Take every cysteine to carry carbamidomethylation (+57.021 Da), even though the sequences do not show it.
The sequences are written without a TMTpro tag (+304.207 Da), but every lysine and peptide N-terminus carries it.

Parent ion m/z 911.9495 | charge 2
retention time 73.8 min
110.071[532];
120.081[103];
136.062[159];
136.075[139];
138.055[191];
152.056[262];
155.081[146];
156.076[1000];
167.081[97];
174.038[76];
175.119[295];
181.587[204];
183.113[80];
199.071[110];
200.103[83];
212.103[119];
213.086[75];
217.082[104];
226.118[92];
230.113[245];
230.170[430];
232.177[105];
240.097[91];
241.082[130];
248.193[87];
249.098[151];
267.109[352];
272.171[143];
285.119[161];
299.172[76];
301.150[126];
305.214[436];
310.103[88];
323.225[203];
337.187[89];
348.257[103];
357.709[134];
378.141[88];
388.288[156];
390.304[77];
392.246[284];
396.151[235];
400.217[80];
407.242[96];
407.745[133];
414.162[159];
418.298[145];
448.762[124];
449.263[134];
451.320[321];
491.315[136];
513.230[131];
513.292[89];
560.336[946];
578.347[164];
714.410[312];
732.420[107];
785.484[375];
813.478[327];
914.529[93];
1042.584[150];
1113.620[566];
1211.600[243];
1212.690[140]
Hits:
1. SVS[Phospho]PGVTQAVVEEH | 75%
2. SVSPGVT[Phospho]QAVVEEH | 25%
Same sequence; the site is what is uncertain.
Source protein: Microtubule-associated protein 1B (Map1b, P14873) | Organism: Mus musculus
Matched peaks (best match): 110.071 = H immonium, 155.081 = PG internal, 156.076 = y1, 200.103 = QA internal, 212.103 = TQ-H2O internal, 230.113 = TQ internal, 267.109 = y2-H2O, 285.119 = y2, 299.172 = QAV internal, 301.150 = TQA internal, 305.214 = intact tag, 392.246 = b1, 396.151 = y3-H2O, 400.217 = VTQA internal, 414.162 = y3, 491.315 = b2, 513.230 = y4, 560.336 = b3-H3PO4, 714.410 = b5-H3PO4, 813.478 = b6-H3PO4, 914.529 = b7-H3PO4, 1042.584 = b8-H3PO4, 1113.620 = b9-H3PO4, 1211.600 = b9, 1212.690 = b10-H3PO4

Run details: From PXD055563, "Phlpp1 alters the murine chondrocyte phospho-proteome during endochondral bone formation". The sample was obtained from Mus musculus. Sample conditions: material: chondrocytes; extract: phosphopeptide enriched (Fe-NTA); fraction: 08. Proteins were subjected to digestion with trypsin. MS used: Orbitrap Fusion Lumos.